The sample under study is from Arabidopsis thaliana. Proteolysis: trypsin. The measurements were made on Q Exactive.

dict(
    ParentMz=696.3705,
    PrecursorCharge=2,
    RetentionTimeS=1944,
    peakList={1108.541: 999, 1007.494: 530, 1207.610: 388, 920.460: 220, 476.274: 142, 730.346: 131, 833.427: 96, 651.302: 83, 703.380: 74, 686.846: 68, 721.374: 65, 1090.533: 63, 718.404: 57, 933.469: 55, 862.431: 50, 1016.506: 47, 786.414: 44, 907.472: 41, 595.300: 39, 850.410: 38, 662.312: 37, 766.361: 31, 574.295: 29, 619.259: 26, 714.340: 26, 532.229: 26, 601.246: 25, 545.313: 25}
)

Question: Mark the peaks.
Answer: [(476.274, "y4"), (718.404, "y6"), (833.427, "y7"), (920.460, "y8"), (1007.494, "y9"), (1108.541, "y10"), (1207.610, "y11"), (1090.533, "y10-H2O"), (595.300, "y11-H2O 2+")]

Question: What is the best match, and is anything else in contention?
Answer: ALVTSSDEISLEK
Confidence: 99%

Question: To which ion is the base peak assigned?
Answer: It is y10 at m/z 1108.541: the last 10 residues (TSSDEISLEK), charge 1+.

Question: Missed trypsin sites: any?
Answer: Missed cleavages: none.